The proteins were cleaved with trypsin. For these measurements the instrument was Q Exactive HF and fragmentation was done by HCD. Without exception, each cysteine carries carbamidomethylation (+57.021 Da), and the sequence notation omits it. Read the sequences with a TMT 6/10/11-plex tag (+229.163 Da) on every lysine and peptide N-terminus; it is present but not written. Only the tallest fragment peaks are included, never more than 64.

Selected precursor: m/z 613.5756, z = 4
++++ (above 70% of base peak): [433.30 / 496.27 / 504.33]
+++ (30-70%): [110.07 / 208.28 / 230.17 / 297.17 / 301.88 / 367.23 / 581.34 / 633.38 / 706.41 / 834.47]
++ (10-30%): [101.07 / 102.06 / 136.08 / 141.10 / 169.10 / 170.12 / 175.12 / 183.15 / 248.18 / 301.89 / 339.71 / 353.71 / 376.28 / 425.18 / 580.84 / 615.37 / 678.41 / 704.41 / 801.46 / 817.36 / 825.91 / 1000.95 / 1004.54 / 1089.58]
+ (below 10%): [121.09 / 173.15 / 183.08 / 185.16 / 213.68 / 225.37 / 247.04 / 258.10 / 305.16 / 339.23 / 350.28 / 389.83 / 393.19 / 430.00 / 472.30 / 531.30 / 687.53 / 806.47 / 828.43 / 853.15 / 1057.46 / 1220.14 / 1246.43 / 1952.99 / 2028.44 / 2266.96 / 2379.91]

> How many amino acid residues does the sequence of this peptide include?
19 residues.

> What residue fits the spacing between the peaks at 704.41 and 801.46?
Delta = 97.05; match: proline (P) (residue mass 97.05).

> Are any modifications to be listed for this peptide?
None to report.

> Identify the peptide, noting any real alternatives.
HEPLQPSAHHSAEPAEAGK, almost certain, 99%

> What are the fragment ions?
{"imm. Q": 101.07, "imm. E": 102.06, "imm. H": 110.07, "int. PA-CO": 141.10, "int. PA": 169.10, "whole tag": 230.17, "b3++": 297.17, "a1": 339.23, "b4++": 353.71, "b1": 367.23, "y1": 376.28, "int. PSAH": 393.19, "int. HSAE": 425.18, "y2": 433.30, "b2": 496.27, "y3": 504.33, "y4-H2O": 615.37, "y4": 633.38, "a4": 678.41, "y5": 704.41, "b4": 706.41, "y6": 801.46, "a5": 806.47, "b13++": 825.91, "b5": 834.47, "b8": 1089.58}

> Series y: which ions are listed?
y1, y2, y3, y4, y5 and y6.

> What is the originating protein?
Methyl-CpG-binding protein 2 (Mecp2, Q9Z2D6), residues 43 to 61.

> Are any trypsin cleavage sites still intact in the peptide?
No site was missed.

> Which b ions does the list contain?
b1, b2, b3, b4, b5, b8 and b13.